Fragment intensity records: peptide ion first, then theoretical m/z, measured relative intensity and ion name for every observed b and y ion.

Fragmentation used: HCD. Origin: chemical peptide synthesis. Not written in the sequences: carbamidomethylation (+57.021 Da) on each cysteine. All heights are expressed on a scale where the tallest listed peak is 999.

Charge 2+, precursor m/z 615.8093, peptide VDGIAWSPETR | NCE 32
175.119 <50> y1; 215.103 <150> b2; 272.124 <500> b3; 276.167 <120> y2
385.208 <70> b4; 456.245 <30> b5; 502.262 <230> y4; 589.294 <480> y5
642.325 <10> b6; 775.373 <669> y6; 846.410 <999> y7; 959.495 <30> y8
1016.516 <140> y9; 1131.543 <70> y10

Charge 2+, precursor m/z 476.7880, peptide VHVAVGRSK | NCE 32
147.113 <390> y1; 234.145 <50> y2; 237.135 <999> b2; 336.203 <330> b3
407.240 <50> b4; 427.254 <529> y8^2+; 447.267 <120> y4; 546.336 <120> y5
563.330 <30> b6; 617.373 <709> y6; 716.441 <979> y7

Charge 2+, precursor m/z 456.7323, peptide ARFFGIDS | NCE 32
106.050 <390> y1; 221.077 <380> y2; 228.146 <80> b2; 375.214 <50> b3
522.282 <120> b4; 579.304 <999> b5; 692.388 <360> b6; 807.415 <350> b7

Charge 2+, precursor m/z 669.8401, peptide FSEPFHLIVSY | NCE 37
182.081 <999> y1; 235.108 <150> b2; 269.113 <819> y2; 364.150 <40> b3
368.182 <20> y3; 373.169 <100> b6^2+; 429.711 <50> b7^2+; 461.203 <30> b4
579.303 <10> b10^2+; 594.350 <20> y5; 608.271 <20> b5; 731.409 <10> y6
745.330 <180> b6; 858.414 <250> b7; 971.499 <110> b8; 1070.567 <20> b9

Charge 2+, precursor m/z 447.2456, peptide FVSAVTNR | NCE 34
175.119 <50> y1; 247.144 <110> b2; 289.162 <10> y2; 334.176 <20> b3
390.210 <80> y3; 489.278 <100> y4; 560.315 <140> y5; 647.347 <999> y6
746.416 <80> y7

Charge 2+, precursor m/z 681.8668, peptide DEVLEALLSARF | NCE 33
166.086 <60> y1; 245.077 <999> b2; 322.187 <40> y2; 344.145 <589> b3
393.224 <110> y3; 457.229 <110> b4; 480.257 <390> y4; 586.272 <60> b5
593.341 <360> y5; 657.309 <100> b6; 706.425 <270> y6; 770.393 <40> b7
777.462 <430> y7; 906.504 <500> y8; 1019.588 <380> y9; 1118.657 <60> y10

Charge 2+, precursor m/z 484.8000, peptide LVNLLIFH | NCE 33
156.077 <999> y1; 213.160 <330> b2; 303.145 <989> y2; 327.203 <340> b3
416.229 <340> y3; 440.287 <80> b4; 529.313 <280> y4; 642.397 <160> y5
756.440 <410> y6; 855.509 <90> y7

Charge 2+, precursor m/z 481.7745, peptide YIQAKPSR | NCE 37
175.119 <120> y1; 262.151 <30> y2; 277.155 <110> b2; 343.701 <80> y6^2+
359.204 <509> y3; 400.243 <120> y7^2+; 405.213 <60> b3; 476.250 <30> b4
487.299 <240> y4; 558.336 <659> y5; 686.394 <999> y6; 799.478 <70> y7

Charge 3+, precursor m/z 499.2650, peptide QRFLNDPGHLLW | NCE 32
205.097 <579> y1; 285.167 <190> b2; 318.181 <100> y2; 330.185 <70> b5^2+
361.703 <130> y6^2+; 387.698 <60> b6^2+; 432.235 <250> b3; 533.265 <649> b9^2+
545.319 <470> b4; 589.807 <170> b10^2+; 646.349 <90> b11^2+; 659.362 <230> b5
722.398 <360> y6; 774.389 <999> b6; 928.464 <330> b8

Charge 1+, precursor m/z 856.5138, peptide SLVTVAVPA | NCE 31
187.108 <263> y2; 201.123 <315> b2; 286.176 <105> y3; 300.192 <315> b3
357.213 <53> y4; 401.239 <350> b4; 500.308 <280> b5; 571.345 <999> b6
670.413 <175> b7

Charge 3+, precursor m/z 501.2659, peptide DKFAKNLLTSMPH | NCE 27
156.077 <922> y1; 244.129 <192> b2; 253.130 <768> y2; 286.628 <77> y5^2+
343.171 <38> y6^2+; 384.170 <77> y3; 391.198 <115> b3; 409.232 <154> b7^2+
462.235 <154> b4; 465.774 <154> b8^2+; 471.202 <269> y4; 520.781 <77> y9^2+
556.300 <192> y10^2+; 559.814 <38> b10^2+; 572.250 <999> y5; 590.330 <77> b5
629.834 <577> y11^2+; 685.334 <307> y6; 798.418 <38> y7; 817.457 <115> b7

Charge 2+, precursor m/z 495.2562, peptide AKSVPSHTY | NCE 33
182.081 <50> y1; 200.139 <360> b2; 283.129 <120> y2; 287.171 <90> b3
354.195 <50> b7^2+; 386.240 <60> b4; 404.719 <40> b8^2+; 420.188 <180> y3
459.738 <70> y8^2+; 507.220 <70> y4; 570.325 <10> b6; 604.273 <999> y5
703.341 <130> y6; 707.383 <40> b7; 790.373 <360> y7

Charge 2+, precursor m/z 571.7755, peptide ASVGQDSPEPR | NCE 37
159.076 <150> b2; 175.119 <60> y1; 258.145 <20> b3; 272.172 <709> y2
315.166 <40> b4; 401.214 <30> y3; 498.267 <350> y4; 585.299 <789> y5
700.326 <450> y6; 828.385 <170> y7; 885.406 <999> y8; 984.474 <100> y9
1071.506 <20> y10

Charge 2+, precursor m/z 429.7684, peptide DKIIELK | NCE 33
147.113 <939> y1; 244.129 <450> b2; 260.197 <999> y2; 357.213 <370> b3
372.255 <110> y6^2+; 389.239 <360> y3; 470.297 <80> b4; 502.324 <719> y4
599.340 <90> b5; 615.408 <959> y5